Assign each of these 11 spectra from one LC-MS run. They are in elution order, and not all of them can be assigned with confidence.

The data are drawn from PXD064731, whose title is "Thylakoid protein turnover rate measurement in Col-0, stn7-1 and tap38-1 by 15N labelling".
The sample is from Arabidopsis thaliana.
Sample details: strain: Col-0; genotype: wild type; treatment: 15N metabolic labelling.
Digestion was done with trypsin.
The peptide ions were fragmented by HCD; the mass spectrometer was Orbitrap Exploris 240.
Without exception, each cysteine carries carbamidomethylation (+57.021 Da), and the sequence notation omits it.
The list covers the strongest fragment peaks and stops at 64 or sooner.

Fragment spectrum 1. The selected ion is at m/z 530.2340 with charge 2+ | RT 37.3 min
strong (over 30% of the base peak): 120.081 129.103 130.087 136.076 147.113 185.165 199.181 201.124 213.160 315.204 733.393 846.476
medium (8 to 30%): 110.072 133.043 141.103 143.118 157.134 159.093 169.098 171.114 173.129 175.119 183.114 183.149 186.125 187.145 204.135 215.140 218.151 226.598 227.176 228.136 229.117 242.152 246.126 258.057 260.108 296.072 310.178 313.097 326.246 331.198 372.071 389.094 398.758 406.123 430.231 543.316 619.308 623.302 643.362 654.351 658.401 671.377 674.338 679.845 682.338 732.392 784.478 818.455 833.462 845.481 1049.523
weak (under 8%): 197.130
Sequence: CN[Ammonia-loss]MQIDPAK
Match confidence: 65%
Competing matches: none of these - 35%
Measured neutral mass: 1058.453 Da
Annotated peaks: 129.103 (y1-H2O), 130.087 (y1-NH3), 133.043 (a1), 147.113 (y1), 201.124 (y2-NH3), 218.151 (y2), 258.057 (b2), 315.204 (y3), 372.071 (b3-NH3), 389.094 (b3), 430.231 (y4), 543.316 (y5), 654.351 (y6-NH3), 671.377 (y6)

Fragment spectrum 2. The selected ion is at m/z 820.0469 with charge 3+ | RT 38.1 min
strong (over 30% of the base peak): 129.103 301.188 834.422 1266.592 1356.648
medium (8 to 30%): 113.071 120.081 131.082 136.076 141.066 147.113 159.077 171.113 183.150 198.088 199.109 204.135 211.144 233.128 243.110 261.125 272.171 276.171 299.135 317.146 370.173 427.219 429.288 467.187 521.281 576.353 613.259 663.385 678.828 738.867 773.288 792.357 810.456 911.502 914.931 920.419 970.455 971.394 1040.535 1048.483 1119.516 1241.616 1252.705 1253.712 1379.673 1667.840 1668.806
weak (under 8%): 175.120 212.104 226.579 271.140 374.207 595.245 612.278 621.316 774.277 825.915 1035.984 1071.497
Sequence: GTGTAN[Deamidated]QCPTIDGGSETFSFKPGK
Match confidence: 55%
Competing matches: GTGTANQ[Deamidated]CPTIDGGSETFSFKPGK - 40%
Localization is not certain.
Measured neutral mass: 2457.119 Da
Annotated peaks for the first candidate: 120.081 (imm. F), 129.103 (y1-H2O), 131.082 (a2), 141.066 (b2-H2O), 147.113 (y1), 159.077 (b2), 171.113 (int. PT-CO), 198.088 (b3-H2O), 199.109 (int. PT), 204.135 (y2), 276.171 (int. FK), 299.135 (b4-H2O), 301.188 (y3), 317.146 (b4), 370.173 (b5-H2O), 427.219 (int. PTID), 429.288 (y4), 576.353 (y5), 613.259 (b7-H2O), 621.316 (y12^2+), 663.385 (y6), 678.828 (y13^2+), 773.288 (b8-H2O), 774.277 (b8-NH3), 810.456 (y7), 825.915 (y16-NH3^2+), 834.422 (y16^2+), 911.502 (y8), 971.394 (b10-H2O), 1035.984 (y19^2+), 1040.535 (y9), 1071.497 (y20^2+), 1241.616 (y12), 1356.648 (y13), 1667.840 (y16)

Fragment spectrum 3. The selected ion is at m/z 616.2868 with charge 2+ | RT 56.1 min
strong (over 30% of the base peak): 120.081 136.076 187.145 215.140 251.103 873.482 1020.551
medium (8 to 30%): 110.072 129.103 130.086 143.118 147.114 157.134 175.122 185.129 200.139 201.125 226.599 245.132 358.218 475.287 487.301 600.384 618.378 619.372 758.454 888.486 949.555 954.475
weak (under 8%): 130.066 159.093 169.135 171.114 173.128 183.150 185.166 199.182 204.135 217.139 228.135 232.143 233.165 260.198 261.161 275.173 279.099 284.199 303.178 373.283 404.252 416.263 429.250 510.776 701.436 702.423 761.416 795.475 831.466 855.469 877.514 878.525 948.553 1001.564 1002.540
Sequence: DYGYDPFGLGK
Match confidence: 50%
Competing matches: none of these - 50%
Measured neutral mass: 1230.559 Da
Annotated peaks: 120.081 (imm. F), 129.103 (y1-H2O), 130.086 (y1-NH3), 136.076 (imm. Y), 147.114 (y1), 204.135 (y2), 228.135 (int. GLG), 251.103 (a2), 261.161 (y5^2+), 279.099 (b2)

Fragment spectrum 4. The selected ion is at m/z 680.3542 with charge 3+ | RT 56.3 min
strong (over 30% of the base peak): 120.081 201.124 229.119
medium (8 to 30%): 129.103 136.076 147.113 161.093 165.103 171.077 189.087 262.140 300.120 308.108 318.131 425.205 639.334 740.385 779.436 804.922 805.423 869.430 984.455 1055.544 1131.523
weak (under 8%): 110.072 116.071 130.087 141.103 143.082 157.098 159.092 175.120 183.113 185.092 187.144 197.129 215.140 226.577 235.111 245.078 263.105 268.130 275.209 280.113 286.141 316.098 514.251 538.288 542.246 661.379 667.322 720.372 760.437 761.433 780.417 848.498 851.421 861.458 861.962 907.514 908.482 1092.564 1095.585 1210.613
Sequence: STELPSTLDSTFVEAWKK
Match confidence: 99%
Formula: C92H143N21O31; Calculated monoisotopic mass: 2038.0259 Da; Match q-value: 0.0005; Measured neutral mass: 2038.041 Da
Annotated peaks: 120.081 (imm. F), 129.103 (y1-H2O), 130.087 (y1-NH3), 147.113 (y1), 159.092 (imm. W), 161.093 (a2), 171.077 (b2-H2O), 189.087 (b2), 268.130 (int. PST-H2O), 275.209 (y2), 286.141 (int. PST), 300.120 (b3-H2O), 318.131 (b3), 514.251 (int. PSTLD), 760.437 (y6), 804.922 (y14^2+), 805.423 (y14^2+ M+1), 861.458 (y15^2+), 861.962 (y15^2+ M+1), 907.514 (y7), 1095.585 (y9), 1210.613 (y10)

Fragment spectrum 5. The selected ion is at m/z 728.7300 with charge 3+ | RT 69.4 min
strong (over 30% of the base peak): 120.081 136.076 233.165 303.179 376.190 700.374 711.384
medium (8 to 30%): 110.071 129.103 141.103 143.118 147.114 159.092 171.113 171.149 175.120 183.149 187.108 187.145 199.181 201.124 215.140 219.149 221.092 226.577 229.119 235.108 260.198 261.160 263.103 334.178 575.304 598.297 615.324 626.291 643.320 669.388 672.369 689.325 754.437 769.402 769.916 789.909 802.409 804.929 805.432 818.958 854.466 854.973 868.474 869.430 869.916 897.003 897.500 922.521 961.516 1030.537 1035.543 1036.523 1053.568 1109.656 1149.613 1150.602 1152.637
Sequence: LFDVVAFTHVMHLAAQAGVR with an M+2 precursor
Match confidence: 99%
Formula: C100H156N28O25S; Calculated monoisotopic mass: 2181.1517 Da; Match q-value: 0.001; Measured neutral mass: 2183.168 Da (M+2 peak)
Annotated peaks: 110.071 (imm. H), 120.081 (imm. F), 175.120 (y1), 233.165 (a2), 261.160 (b2), 376.190 (b3), 672.369 (y7), 769.402 (y14^2+), 804.929 (y15^2+), 805.432 (y15^2+ M+1), 854.466 (y16^2+), 854.973 (y16^2+ M+1), 922.521 (y9), 961.516 (y18^2+), 1030.537 (b9), 1036.523 (y10-NH3), 1053.568 (y10), 1152.637 (y11)

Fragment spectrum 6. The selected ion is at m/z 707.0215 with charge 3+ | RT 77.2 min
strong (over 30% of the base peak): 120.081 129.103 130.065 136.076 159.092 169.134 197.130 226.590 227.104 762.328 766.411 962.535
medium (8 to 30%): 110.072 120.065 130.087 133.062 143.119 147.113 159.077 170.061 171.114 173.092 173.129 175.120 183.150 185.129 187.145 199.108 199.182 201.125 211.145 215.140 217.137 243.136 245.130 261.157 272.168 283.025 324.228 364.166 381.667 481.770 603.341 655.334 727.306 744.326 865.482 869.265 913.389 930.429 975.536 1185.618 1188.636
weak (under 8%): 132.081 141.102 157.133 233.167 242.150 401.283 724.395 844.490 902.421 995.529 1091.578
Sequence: LGLDCANWPEPVYSDLLR with an M+1 precursor
Match confidence: 99%
Formula: C95H144N24O29S; Calculated monoisotopic mass: 2117.0252 Da; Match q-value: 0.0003; Measured neutral mass: 2118.043 Da (M+1 peak)
Annotated peaks: 136.076 (imm. Y), 143.119 (a2), 159.092 (imm. W), 171.114 (b2), 175.120 (y1), 401.283 (y3), 481.770 (y8^2+), 603.341 (y5), 727.306 (b7-NH3), 744.326 (b7), 766.411 (y6), 865.482 (y7), 902.421 (a8), 913.389 (b8-NH3), 930.429 (b8), 962.535 (y8), 1091.578 (y9), 1188.636 (y10)

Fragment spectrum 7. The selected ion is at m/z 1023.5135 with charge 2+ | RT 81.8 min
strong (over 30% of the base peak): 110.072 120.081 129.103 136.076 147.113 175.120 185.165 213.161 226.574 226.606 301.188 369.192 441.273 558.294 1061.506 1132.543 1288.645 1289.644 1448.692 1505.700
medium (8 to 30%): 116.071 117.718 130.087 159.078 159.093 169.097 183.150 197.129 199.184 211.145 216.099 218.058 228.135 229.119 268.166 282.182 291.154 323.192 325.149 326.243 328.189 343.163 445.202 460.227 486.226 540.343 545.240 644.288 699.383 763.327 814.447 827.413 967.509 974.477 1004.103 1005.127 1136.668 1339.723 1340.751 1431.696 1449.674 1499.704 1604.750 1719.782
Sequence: VILDVGCGVASFGGYLFDR with an M+1 precursor
Match confidence: 99%
Formula: C93H141N23O27S; Calculated monoisotopic mass: 2044.0088 Da; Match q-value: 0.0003; Measured neutral mass: 2045.012 Da (M+1 peak)
Annotated peaks: 120.081 (imm. F), 136.076 (imm. Y), 159.078 (int. AS), 175.120 (y1), 185.165 (a2), 213.161 (b2), 218.058 (int. GC), 228.135 (int. GVA), 229.119 (int. LD), 326.243 (b3), 328.189 (int. LDV), 441.273 (b4), 540.343 (b5), 827.413 (y7), 974.477 (y8), 1061.506 (y9), 1132.543 (y10), 1288.645 (y12), 1289.644 (y12 M+1), 1505.700 (y14), 1604.750 (y15), 1719.782 (y16)

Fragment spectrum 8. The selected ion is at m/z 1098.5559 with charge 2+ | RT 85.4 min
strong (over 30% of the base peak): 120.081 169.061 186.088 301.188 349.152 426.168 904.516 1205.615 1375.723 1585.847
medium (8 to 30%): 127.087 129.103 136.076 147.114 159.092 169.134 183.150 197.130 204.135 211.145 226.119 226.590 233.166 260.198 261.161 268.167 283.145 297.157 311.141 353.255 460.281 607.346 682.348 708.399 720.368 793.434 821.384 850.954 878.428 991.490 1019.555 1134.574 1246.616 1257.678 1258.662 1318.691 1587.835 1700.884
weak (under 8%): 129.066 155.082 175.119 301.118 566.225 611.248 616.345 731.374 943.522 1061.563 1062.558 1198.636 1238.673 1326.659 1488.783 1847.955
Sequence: GQYFDPLGLADDPVTFAELK
Match confidence: 99%
Formula: C102H150N22O32; Calculated monoisotopic mass: 2195.0787 Da; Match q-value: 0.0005; Measured neutral mass: 2195.097 Da
Annotated peaks: 120.081 (imm. F), 129.103 (y1-H2O), 136.076 (imm. Y), 147.114 (y1), 169.061 (b2-NH3), 169.134 (int. PV-CO), 183.150 (int. PL-CO), 186.088 (b2), 197.130 (int. PV), 211.145 (int. PL), 260.198 (y2), 268.167 (int. PLG), 283.145 (int. YF-CO), 311.141 (int. YF), 349.152 (b3), 426.168 (int. YFD), 460.281 (y4), 607.346 (y5), 611.248 (b5), 708.399 (y6), 793.434 (y15^2+), 821.384 (b7), 850.954 (y16^2+), 904.516 (y8), 991.490 (b9), 1019.555 (y9), 1134.574 (y10), 1205.615 (y11), 1318.691 (y12), 1375.723 (y13), 1488.783 (y14), 1585.847 (y15), 1700.884 (y16), 1847.955 (y17)

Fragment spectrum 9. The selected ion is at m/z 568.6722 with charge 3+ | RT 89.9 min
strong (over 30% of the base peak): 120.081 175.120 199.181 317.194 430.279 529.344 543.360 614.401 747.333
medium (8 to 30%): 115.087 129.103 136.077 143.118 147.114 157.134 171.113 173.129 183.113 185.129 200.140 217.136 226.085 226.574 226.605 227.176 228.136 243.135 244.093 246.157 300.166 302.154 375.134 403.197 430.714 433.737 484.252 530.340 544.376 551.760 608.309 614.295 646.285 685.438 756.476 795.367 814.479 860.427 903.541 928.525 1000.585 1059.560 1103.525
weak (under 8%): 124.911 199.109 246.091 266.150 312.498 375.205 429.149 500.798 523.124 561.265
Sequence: LISFLEPFGGIGIIAR with an M+1 precursor
Match confidence: 90%
Formula: C82H131N19O20; Calculated monoisotopic mass: 1701.9818 Da; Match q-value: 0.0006; Measured neutral mass: 1702.995 Da (M+1 peak)
Annotated peaks: 120.081 (imm. F), 175.120 (y1), 199.181 (a2), 227.176 (b2), 228.136 (int. GGI), 246.157 (y2), 375.205 (int. FGGI), 500.798 (y10^2+), 529.344 (y5), 756.476 (y8), 903.541 (y9), 1000.585 (y10)

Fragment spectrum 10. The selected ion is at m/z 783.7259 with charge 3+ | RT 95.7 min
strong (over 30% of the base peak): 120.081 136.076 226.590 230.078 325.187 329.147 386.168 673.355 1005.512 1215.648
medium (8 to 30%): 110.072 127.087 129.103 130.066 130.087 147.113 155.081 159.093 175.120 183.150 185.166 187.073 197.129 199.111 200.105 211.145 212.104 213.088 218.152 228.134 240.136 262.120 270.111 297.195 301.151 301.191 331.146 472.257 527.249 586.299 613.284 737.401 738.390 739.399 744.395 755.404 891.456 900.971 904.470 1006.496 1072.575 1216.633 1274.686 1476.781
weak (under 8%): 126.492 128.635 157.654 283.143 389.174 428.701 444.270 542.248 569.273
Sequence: [Carbamyl]-GEVGYPGGIFNPLNFAPTQEAK
Match confidence: 90%
Formula: C107H157N27O33; Calculated monoisotopic mass: 2348.1437 Da; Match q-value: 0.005; Measured neutral mass: 2348.156 Da
Annotated peaks: 120.081 (imm. F), 127.087 (int. PG-CO), 129.103 (y1-H2O), 130.087 (y1-NH3), 136.076 (imm. Y), 147.113 (y1), 155.081 (int. PG), 183.150 (int. PL-CO), 199.111 (int. PT), 211.145 (int. PL), 212.104 (int. NP), 218.152 (y2), 228.134 (int. LN), 230.078 (b2), 262.120 (int. FN), 301.151 (a3), 325.187 (int. NPL), 329.147 (b3), 386.168 (b4), 472.257 (int. IFNP), 527.249 (int. PTQEA), 586.299 (int. PGGIFN), 673.355 (y6), 744.395 (y7), 891.456 (y8), 900.971 (y17^2+), 1005.512 (y9), 1215.648 (y11)

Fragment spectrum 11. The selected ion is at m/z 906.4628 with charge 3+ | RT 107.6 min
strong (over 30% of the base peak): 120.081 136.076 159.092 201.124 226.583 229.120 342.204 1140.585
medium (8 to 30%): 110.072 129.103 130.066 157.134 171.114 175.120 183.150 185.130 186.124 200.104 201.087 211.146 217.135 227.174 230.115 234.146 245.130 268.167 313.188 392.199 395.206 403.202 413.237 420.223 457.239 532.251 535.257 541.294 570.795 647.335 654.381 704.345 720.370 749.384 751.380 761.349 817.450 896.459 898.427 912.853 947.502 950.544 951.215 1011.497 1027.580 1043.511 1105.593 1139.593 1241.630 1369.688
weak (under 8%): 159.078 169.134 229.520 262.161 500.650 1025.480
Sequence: DLLAQLYPSFAEGATPFFTLN[Deamidated]WSK
Match confidence: 99%
Formula: C130H185N27O37; Calculated monoisotopic mass: 2716.3425 Da; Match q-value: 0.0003; Measured neutral mass: 2716.367 Da
Annotated peaks: 120.081 (imm. F), 129.103 (y1-H2O), 136.076 (imm. Y), 157.134 (int. LA-CO), 159.092 (imm. W), 185.130 (int. LA), 200.104 (int. AQ), 201.087 (int. AE), 201.124 (a2), 217.135 (int. PF-CO), 229.120 (b2), 230.115 (int. GAT), 234.146 (y2), 245.130 (int. PF), 313.188 (int. LAQ), 342.204 (b3), 392.199 (int. PFF), 403.202 (y3-NH3), 413.237 (b4), 420.223 (y3), 535.257 (y4), 541.294 (b5), 570.795 (y9^2+), 654.381 (b6), 749.384 (y6), 817.450 (b7), 896.459 (y7), 1043.511 (y8), 1140.585 (y9), 1241.630 (y10), 1369.688 (y12)